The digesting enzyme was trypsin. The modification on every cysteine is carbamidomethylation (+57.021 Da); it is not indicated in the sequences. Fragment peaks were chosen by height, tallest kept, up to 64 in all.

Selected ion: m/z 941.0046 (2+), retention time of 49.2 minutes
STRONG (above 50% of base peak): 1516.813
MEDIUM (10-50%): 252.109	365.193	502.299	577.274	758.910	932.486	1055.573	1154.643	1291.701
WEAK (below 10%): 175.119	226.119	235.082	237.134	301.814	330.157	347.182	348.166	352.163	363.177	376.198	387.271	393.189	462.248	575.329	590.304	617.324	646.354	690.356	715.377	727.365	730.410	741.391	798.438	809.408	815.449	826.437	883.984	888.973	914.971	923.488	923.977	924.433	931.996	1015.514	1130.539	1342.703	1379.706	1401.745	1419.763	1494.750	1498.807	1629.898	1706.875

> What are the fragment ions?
{"y1": 175.119, "int. PQ": 226.119, "b2-NH3": 235.082, "int. HV": 237.134, "b2": 252.109, "b3-H2O": 347.182, "b3-NH3": 348.166, "int. HVD": 352.163, "int. PQH": 363.177, "b3": 365.193, "y3": 387.271, "b4": 462.248, "y4": 502.299, "int. PQHVD": 577.274, "b5": 590.304, "y5": 617.324, "y11++": 646.354, "b12++": 690.356, "b6": 727.365, "y6": 730.410, "y13++": 758.910, "a7": 798.438, "b7-NH3": 809.408, "y14++": 815.449, "b7": 826.437, "y15++": 883.984, "b8-NH3": 924.433, "prec-H2O++": 931.996, "prec-NH3++": 932.486, "y9": 1055.573, "y10": 1154.643, "y11": 1291.701, "b12": 1379.706, "y12-H2O": 1401.745, "y12": 1419.763, "y13-H2O": 1498.807, "y13": 1516.813, "y14": 1629.898, "b15": 1706.875}

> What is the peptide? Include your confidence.
1. NHLPQHVDPIIDDVIR (prob. 0.99)

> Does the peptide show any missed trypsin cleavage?
It has none.

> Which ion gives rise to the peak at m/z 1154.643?
What appears at m/z 1154.643 is y10, namely the last 10 residues (VDPIIDDVIR), charge 1+.

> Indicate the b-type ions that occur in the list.
b2, b3, b4, b5, b6, b7, b12 and b15.

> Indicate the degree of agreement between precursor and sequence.
The error is +2.2 ppm relative to the theoretical m/z of 941.0025.